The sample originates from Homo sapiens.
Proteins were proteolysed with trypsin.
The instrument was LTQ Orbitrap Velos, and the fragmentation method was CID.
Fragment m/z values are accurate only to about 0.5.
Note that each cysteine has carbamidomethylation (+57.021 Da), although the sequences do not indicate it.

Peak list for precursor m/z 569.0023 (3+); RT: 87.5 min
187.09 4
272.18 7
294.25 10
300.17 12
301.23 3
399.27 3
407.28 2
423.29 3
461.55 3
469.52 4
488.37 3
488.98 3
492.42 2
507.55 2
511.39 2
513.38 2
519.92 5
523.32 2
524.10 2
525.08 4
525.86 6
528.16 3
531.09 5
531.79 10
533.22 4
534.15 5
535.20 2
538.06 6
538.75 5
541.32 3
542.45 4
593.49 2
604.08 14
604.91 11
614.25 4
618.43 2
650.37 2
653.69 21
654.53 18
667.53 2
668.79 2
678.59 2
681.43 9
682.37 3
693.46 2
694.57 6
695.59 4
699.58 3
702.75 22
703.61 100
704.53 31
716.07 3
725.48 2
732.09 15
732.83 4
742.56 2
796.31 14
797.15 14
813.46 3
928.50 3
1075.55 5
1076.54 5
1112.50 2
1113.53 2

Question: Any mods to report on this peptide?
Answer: Yes, the peptide bears a SILAC label on K5, a SILAC label on K8 and a heavy SILAC label on R13.

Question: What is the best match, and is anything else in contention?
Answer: LWVVK(+4)FDK(+4)EEEIR(+6)
ID confidence: high

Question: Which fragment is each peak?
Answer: y2 = 294.25, b2 = 300.17, b3 = 399.27, y6^2 = 407.28, y3 = 423.29, y12^3 = 531.79, y9^2 = 604.08, y10^2 = 653.69, y5 = 681.43, y5 iso1 = 682.37, y11^2 = 703.61, y12^2 or y6-17 = 796.31, y6 = 813.46, y7 = 928.50, y8 = 1075.55

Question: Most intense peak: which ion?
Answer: Identity of m/z 703.61: y11^2 - the last 11 residues (VVKFDKEEEIR), charge 2+.

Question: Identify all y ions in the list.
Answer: y2, y3, y5, y6, y7, y8, y9, y10, y11 and y12.